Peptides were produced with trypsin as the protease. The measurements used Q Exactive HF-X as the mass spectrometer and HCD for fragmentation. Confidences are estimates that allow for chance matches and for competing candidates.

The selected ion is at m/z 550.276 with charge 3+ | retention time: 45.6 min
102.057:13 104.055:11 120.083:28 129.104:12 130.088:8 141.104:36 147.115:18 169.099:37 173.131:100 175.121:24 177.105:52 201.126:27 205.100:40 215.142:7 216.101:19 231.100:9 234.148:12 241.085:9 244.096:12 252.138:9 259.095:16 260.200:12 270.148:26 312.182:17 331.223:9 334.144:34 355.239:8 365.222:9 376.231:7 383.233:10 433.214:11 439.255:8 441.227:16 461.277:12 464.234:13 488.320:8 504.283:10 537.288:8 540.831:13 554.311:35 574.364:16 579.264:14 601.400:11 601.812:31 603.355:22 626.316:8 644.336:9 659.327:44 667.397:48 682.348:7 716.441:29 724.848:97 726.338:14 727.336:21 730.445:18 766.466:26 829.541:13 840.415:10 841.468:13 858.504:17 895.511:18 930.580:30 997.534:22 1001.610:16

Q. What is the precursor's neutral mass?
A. First m/z − 1.00728, then × 3: 1647.806 Da.

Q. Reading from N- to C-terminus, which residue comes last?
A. That is arginine (R).

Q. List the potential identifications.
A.
#1 SLMDEELLEEERR - 99%

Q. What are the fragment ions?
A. y1 +R at 175.121; y2 +R at 331.223; y8 2+ at 537.288; y9 2+ +E at 601.812; y10 2+ +D at 659.327; y11 2+ +M at 724.848; b2 +SL at 201.126; a2 at 173.131; imm. E at 102.057; imm. M at 104.055
Further peaks fit a co-eluting peptide: GFEVILEHR (2+), giving b2 at 205.100; y2 at 312.182; b3 at 334.144; b4 at 433.214; y3 at 441.227; y4 at 554.311; y5 at 667.397; y6 at 766.466; y7 at 895.511